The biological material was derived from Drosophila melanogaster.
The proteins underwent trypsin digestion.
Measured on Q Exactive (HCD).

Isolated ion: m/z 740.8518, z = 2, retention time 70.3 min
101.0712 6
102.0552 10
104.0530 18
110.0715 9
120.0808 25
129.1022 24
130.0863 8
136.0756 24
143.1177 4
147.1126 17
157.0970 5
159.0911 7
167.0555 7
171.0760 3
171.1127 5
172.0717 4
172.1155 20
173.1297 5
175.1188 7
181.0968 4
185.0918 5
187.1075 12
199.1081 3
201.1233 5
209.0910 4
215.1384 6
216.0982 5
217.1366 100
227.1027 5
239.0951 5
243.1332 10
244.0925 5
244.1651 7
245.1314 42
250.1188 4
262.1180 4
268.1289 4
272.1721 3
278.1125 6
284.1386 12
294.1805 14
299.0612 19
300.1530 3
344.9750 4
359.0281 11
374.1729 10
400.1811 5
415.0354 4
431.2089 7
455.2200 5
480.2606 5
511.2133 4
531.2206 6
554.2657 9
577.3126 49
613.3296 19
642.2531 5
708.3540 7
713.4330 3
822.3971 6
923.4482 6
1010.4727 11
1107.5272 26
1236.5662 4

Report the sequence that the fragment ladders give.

The precursor at m/z 740.8518 with charge 2+ has a neutral mass of 1479.689 Da.

Start at 19.018 (water plus a proton) and follow the y series from the C-terminus:
y1 147.1126: +128.0948 = K
y2 294.1805: +147.0679 = F
y3 480.2606: +186.0801 = W
y4 577.3126: +97.0520 = P
y5 708.3540: +131.0414 = M
y6 822.3971: +114.0431 = N
y7 923.4482: +101.0511 = T
y8 1010.4727: +87.0245 = S
y9 1107.5272: +97.0545 = P
y10 1236.5662: +129.0390 = E
Intact peptide (MH+) less the final y ion: 244.13 = a gap that fits F + P, or L/I + M (order open)

b ladder as read from the N-terminus, with a proton (1.007) as the base:
b2 245.1314: +244.1241 = a gap that fits F + P, or L/I + M (order open)
b3 374.1729: +129.0415 = E

Together the steps give [gap 244.1241]EPSTNMPWFK, with each open stretch written as its mass.

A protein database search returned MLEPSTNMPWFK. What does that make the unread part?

The gap of 244.1241 is ML, calculated 244.125.
Calculated mass 1479.689 Da; observed 1479.689 Da.

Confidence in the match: 99%
Labelled peaks:
102.0552 → immonium E
104.0530 → immonium M
120.0808 → immonium F
129.1022 → y1-H2O+
130.0863 → y1-NH3+
147.1126 → y1+
157.0970 → internal PS-CO
159.0911 → immonium W
185.0918 → internal PS
199.1081 → internal EP-CO
209.0910 → internal EP-H2O
215.1384 → internal LE-CO
216.0982 → internal TN
217.1366 → a2+
227.1027 → internal EP
243.1332 → internal LE
245.1314 → b2+
284.1386 → internal PW
294.1805 → y2+
374.1729 → b3+
400.1811 → internal PSTN
431.2089 → internal PWF
480.2606 → y3+
531.2206 → internal PSTNM
554.2657 → y9++
577.3126 → y4+
708.3540 → y5+
822.3971 → y6+
923.4482 → y7+
1010.4727 → y8+
1107.5272 → y9+
1236.5662 → y10+